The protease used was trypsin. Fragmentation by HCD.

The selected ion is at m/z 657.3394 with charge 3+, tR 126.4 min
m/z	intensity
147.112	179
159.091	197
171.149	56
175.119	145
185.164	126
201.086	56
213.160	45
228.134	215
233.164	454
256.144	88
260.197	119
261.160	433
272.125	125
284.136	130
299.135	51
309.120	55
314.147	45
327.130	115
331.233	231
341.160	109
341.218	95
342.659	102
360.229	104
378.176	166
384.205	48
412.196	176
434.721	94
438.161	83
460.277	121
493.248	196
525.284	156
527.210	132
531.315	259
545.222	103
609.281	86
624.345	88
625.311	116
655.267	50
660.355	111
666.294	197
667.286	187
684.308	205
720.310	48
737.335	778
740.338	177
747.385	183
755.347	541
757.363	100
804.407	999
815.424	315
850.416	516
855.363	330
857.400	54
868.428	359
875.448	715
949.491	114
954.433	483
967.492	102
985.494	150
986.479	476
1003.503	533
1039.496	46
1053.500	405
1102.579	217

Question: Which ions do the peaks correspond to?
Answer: y1 +K 147.11 | y2 +L 260.20 | y3 +A 331.23 | y4 +E 460.28 | y5 +A 531.32 | y6 +E 660.36 | y7 +S 747.39 | y8 +G 804.41 | y9 +A 875.45 | y10 +Q 1003.50 | y11 +V 1102.58 | b7 684.31 | b8 +A 755.35 | b9 +L 868.43 | b10 +V 967.49 | y10-H2O 985.49 | y10-NH3 986.48 | y10-H2O^2 493.25 | b4-NH3 327.13 | b6-H2O 609.28 | b7-H2O 666.29 | b7-NH3 667.29 | b8-H2O 737.34 | b9-H2O 850.42 | b10-H2O 949.49 | LV-CO internal 185.16 | EA internal 201.09 | LV internal 213.16 | VQ internal 228.13 | PW-CO internal 256.14 | AEA internal 272.13 | PW internal 284.14 | PWG internal 341.16 | LVQ internal 341.22 | PWGA internal 412.20 | PWGAL internal 525.28 | PWGALV internal 624.35 | immonium W 159.09

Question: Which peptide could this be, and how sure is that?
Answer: QGGTPWGALVQAGSEAEALK (0.99)